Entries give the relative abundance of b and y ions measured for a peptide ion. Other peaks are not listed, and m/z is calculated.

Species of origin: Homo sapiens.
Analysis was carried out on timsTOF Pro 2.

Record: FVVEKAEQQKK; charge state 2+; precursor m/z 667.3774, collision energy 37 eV
346.2125 / 49 [b3]
475.2551 / 69 [b4]
531.3250 / 42 [y4]
660.3675 / 63 [y5]
731.4046 / 100 [y6]
859.4996 / 44 [y7]
988.5422 / 12 [y8]
1087.6106 / 16 [y9]

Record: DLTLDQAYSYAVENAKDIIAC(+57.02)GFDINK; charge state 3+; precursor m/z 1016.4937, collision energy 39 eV
330.1660 / 100 [b3]
374.2398 / 34 [y3]
443.2500 / 30 [b4]
558.2770 / 64 [b5]
636.3351 / 49 [y5]
686.3356 / 57 [b6]
757.3727 / 96 [b7]
853.3873 / 46 [y7]
854.4222 / 62 [y15²⁺]
903.9564 / 24 [y16²⁺]
924.4244 / 11 [y8]
1064.5226 / 83 [y19²⁺]
1146.0543 / 69 [y20²⁺]
1181.5729 / 22 [y21²⁺]
1245.6022 / 33 [y22²⁺]
1265.6195 / 23 [y11]
1280.1072 / 30 [b23²⁺]
1303.1156 / 41 [y23²⁺]
1340.6368 / 23 [b12]
1359.6576 / 42 [y24²⁺]
1410.1815 / 21 [y25²⁺]
1578.7944 / 10 [y14]

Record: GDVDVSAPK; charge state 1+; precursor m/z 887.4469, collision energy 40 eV
272.1241 / 76 [b3]
315.2027 / 39 [y3]
387.1510 / 65 [b4]
402.2347 / 88 [y4]
486.2195 / 100 [b5]
501.3031 / 61 [y5]
573.2515 / 44 [b6]
616.3301 / 41 [y6]
644.2886 / 91 [b7]
715.3985 / 36 [y7]

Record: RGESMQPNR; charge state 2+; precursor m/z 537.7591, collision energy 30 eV
343.1725 / 28 [b3]
386.2146 / 21 [y3]
430.2045 / 6 [b4]
514.2732 / 15 [y4]
561.2449 / 100 [b5]
645.3137 / 17 [y5]
689.3035 / 38 [b6]
732.3458 / 25 [y6]
861.3883 / 21 [y7]
900.3992 / 6 [b8]
918.4098 / 23 [y8]

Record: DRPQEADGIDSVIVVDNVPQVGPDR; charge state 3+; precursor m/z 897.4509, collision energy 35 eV
434.2378 / 50 [y8²⁺]
444.2201 / 100 [y4]
543.2885 / 20 [y5]
592.7626 / 26 [b11²⁺]
642.2968 / 36 [b12²⁺]
698.8388 / 35 [b13²⁺]
748.3730 / 34 [b14²⁺]
768.3999 / 79 [y7]
912.4421 / 21 [b17²⁺]
961.9763 / 19 [b18²⁺]
981.5112 / 29 [y9]
1074.5320 / 45 [b20²⁺]
1096.5382 / 28 [y10]
1195.6066 / 36 [y11]
1283.5862 / 26 [b12]
1294.6750 / 22 [y12]
1407.7590 / 14 [y13]
1495.7388 / 21 [b14]

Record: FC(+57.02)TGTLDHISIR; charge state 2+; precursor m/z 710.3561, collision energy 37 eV
308.1064 / 55 [b2]
375.2350 / 88 [y3]
409.1540 / 16 [b3]
488.3191 / 100 [y4]
625.3780 / 48 [y5]
740.4050 / 42 [y6]
853.4890 / 59 [y7]
932.3931 / 59 [b8]
954.5367 / 41 [y8]
1011.5582 / 17 [y9]
1112.6058 / 75 [y10]
1272.6365 / 38 [y11]

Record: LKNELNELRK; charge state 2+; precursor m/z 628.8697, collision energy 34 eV
303.2139 / 44 [y2]
356.2292 / 33 [b3]
416.2980 / 100 [y3]
485.2718 / 17 [b4]
545.3406 / 79 [y4]
659.3835 / 39 [y5]
772.4676 / 15 [y6]
901.5101 / 91 [y7]
1015.5531 / 18 [y8]

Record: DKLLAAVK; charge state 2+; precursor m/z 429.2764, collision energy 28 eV
357.2133 / 55 [b3]
388.2554 / 55 [y4]
501.3395 / 100 [y5]
612.3715 / 18 [b6]
614.4236 / 25 [y6]
742.5186 / 47 [y7]

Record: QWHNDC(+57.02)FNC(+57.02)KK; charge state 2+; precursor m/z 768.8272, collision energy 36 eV
315.1452 / 38 [b2]
435.2384 / 100 [y3]
452.2041 / 30 [b3]
549.2814 / 38 [y4]
566.2470 / 25 [b4]
681.2739 / 27 [b5]
696.3497 / 27 [y5]
856.3804 / 90 [y6]
1085.4503 / 39 [y8]
1222.5092 / 72 [y9]
1262.4465 / 14 [b9]
1408.5885 / 15 [y10]

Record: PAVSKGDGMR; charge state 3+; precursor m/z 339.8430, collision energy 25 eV
306.1594 / 16 [y2]
363.1809 / 100 [y3]
375.6818 / 25 [y7²⁺]
478.2079 / 23 [y4]
535.2293 / 63 [y5]
663.3243 / 32 [y6]
750.3563 / 28 [y7]

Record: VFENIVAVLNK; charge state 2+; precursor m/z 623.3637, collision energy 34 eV
247.1441 / 87 [b2]
261.1557 / 100 [y2]
374.2398 / 37 [y3]
376.1867 / 24 [b3]
473.3082 / 92 [y4]
490.2296 / 23 [b4]
544.3453 / 84 [y5]
603.3137 / 15 [b5]
643.4138 / 98 [y6]
756.4978 / 54 [y7]
870.5407 / 53 [y8]
999.5833 / 26 [y9]
1146.6517 / 61 [y10]